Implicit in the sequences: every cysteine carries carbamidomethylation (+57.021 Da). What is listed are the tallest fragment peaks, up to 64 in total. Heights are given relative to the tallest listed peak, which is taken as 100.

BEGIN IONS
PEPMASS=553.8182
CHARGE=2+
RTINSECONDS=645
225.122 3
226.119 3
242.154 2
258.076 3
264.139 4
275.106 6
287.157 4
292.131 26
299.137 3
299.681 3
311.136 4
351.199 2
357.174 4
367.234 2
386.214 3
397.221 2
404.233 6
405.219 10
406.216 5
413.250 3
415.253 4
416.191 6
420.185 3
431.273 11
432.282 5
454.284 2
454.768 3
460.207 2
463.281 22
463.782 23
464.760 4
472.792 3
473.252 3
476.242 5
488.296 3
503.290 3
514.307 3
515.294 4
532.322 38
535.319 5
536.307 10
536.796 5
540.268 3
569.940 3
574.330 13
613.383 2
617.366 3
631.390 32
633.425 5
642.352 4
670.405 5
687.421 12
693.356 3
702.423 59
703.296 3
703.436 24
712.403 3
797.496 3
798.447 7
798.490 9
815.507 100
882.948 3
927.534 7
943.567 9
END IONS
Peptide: YQLAVTQRK (99%)
Precursor error: -2.3 ppm | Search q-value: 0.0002 | Residues whose order the peaks leave open: Q7-K9
Ions assigned:
  264.14 a2
  275.11 b2-17
  292.13 b2
  386.21 internal TQR
  405.22 b3
  431.27 y3
  463.28 y8-18^2
  463.78 y8-17^2
  476.24 b4
  514.31 y4-18
  515.29 y4-17
  532.32 y4
  613.38 y5-18
  631.39 y5
  702.42 y6
  797.50 y7-18
  798.49 y7-17
  815.51 y7
  943.57 y8

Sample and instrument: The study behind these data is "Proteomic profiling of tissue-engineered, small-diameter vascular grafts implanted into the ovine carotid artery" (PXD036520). organism=Ovis aries. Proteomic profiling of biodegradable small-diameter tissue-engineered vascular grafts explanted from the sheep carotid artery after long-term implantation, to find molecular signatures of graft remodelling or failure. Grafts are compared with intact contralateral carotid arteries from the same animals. Peptides were generated by digestion with trypsin. Instrument: timsTOF Pro.